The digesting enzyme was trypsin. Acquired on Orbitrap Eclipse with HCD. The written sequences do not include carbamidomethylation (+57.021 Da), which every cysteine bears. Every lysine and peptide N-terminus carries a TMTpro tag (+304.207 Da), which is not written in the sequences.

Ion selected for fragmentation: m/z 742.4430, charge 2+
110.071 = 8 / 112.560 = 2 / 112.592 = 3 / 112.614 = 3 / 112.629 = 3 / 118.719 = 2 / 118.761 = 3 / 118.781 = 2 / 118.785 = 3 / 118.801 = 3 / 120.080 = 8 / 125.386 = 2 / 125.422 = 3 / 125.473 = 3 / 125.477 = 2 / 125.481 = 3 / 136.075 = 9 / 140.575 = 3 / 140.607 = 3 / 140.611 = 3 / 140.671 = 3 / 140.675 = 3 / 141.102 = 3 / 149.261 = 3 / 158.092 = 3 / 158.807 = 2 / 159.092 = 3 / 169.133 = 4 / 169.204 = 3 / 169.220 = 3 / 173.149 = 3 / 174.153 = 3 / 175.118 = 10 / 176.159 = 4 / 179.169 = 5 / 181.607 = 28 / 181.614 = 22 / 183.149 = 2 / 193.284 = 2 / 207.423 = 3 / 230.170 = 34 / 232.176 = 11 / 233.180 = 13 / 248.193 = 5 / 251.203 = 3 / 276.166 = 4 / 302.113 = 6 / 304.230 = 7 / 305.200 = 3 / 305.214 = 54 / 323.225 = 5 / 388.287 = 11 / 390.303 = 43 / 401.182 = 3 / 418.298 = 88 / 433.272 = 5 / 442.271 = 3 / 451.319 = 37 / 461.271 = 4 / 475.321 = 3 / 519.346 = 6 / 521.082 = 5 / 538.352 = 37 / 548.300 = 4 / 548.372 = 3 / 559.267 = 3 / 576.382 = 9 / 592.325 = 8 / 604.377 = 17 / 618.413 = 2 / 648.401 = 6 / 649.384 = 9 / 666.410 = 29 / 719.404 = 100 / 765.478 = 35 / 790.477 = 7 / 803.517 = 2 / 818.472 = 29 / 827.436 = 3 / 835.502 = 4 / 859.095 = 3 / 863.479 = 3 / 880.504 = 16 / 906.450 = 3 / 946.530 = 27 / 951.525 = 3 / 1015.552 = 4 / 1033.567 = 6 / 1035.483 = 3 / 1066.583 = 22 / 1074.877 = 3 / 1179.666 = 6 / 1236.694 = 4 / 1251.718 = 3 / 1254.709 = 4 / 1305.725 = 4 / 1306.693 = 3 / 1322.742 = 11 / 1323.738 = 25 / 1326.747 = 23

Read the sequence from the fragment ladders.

With m/z 742.4430 and charge 2+, the precursor has a neutral mass of 1482.871 Da.

From the C-terminus, the y series, with water plus one proton (19.018) as its origin:
y1 451.319: +432.301 = K(+304.21)
y2 538.352: +87.033 = S
y3 666.410: +128.058 = Q
y4 765.478: +99.068 = V
y5 880.504: +115.026 = D
y6 1066.583: +186.079 = W
The gap from the last y ion to the whole peptide (MH+) is 417.30, which corresponds to L/I with the terminal +304.21

b fragments, read from the N-terminus, starting with one proton (1.007):
b1 418.298: +417.291 = L/I with the terminal +304.21
b2 604.377: +186.079 = W
b3 719.404: +115.027 = D
b4 818.472: +99.068 = V
b5 946.530: +128.058 = Q
b6 1033.567: +87.037 = S
End of the b ladder to MH+ - H2O: 432.30 = K(+304.21)

Matched peptide: LWDVQSK. Calculated mass: 1482.869 Da. Note that the steps do not separate L from I.

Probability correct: 99%
What each peak is: 719.40 is b3 | 418.30 is b1 | 305.21 is intact tag | 390.30 is a1 | 451.32 is y1 | 538.35 is y2 | 765.48 is y4 | 818.47 is b4 | 666.41 is y3 | 946.53 is b5 | 1066.58 is y6 | 604.38 is b2 | 880.50 is y5 | 649.38 is y3-NH3 | 576.38 is a2 | 790.48 is a4 | 1033.57 is b6 | 302.11 is int(WD) | 648.40 is y3-H2O | 1015.55 is b6-H2O | 401.18 is int(WDV) | 159.09 is imm W | 863.48 is y5-NH3